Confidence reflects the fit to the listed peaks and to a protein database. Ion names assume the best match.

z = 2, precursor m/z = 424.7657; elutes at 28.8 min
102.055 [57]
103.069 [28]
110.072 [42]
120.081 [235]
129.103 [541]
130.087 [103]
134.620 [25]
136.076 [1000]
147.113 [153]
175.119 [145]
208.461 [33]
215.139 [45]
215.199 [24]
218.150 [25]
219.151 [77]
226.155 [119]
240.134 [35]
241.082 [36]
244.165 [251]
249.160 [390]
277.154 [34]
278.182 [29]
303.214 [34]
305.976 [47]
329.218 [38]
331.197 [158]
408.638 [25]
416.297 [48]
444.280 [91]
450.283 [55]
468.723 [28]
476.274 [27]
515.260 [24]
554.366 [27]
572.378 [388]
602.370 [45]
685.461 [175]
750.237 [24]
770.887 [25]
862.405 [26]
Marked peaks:
| m/z | ion |
|---|---|
| 147.11 | y1+ |
| 244.17 | y2+ |
| 331.20 | y3+ |
| 444.28 | y4+ |
| 572.38 | y5+ |
| 685.46 | y6+ |
| 277.15 | b2+ |
| 129.10 | y1-H2O+ |
| 130.09 | y1-NH3+ |
| 226.16 | y2-H2O+ |
| 554.37 | y5-H2O+ |
| 278.18 | y5-NH3++ |
| 249.16 | a2+ |
| 329.22 | internal KLS |
| 136.08 | immonium Y |
Candidates: {"YLKLSPK": "high"}
Elemental formula: C41H69N9O10
Monoisotopic mass: 847.5167 Da
Mass error: +0.1 ppm
Explained intensity: 74%
Backbone bonds with an ion: 6 of 6
Observed mass: 847.517 Da

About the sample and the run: This sample is of Homo sapiens origin. The sample: run type: fraction series; material: kidney cortex biopsy, pooled; fraction: gel slice 18. Digestion protease: trypsin. Acquisition instrument: Q Exactive HF.